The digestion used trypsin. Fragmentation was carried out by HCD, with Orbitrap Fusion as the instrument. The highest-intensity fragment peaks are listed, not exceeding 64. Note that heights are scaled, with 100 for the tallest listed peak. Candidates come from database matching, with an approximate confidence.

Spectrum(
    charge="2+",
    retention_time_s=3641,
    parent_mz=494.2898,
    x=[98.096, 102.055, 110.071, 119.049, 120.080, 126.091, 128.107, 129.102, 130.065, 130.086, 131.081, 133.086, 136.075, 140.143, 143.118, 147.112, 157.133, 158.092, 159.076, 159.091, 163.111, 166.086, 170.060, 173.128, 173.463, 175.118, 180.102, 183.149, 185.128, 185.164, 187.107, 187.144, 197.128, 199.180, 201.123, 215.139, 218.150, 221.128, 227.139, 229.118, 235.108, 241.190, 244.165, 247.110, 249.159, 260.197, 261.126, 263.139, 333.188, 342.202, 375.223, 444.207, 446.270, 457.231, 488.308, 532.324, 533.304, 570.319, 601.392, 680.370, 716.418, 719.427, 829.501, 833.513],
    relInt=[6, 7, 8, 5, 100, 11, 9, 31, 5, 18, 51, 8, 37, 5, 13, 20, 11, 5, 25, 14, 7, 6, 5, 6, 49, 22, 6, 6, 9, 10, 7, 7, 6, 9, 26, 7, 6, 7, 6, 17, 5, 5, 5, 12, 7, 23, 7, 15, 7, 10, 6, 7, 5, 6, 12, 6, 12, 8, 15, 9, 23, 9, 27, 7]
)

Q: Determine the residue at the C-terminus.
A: The residue is lysine (K).

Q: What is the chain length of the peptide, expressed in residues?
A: Number of residues: 9.

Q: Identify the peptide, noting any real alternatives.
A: SALDLLDIK
Confidence: almost certain

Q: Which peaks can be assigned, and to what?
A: 129.102 (y1-H2O); 130.086 (y1-NH3); 131.081 (a2); 147.112 (y1); 159.076 (b2); 244.165 (a3); 260.197 (y2); 342.202 (internal-LDL); 375.223 (y3); 457.231 (internal-DLLD); 488.308 (y4); 601.392 (y5); 716.418 (y6); 829.501 (y7)

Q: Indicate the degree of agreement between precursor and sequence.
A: Using the theoretical m/z of 494.2897, one obtains an error of +0.2 ppm.

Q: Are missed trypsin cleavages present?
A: Zero.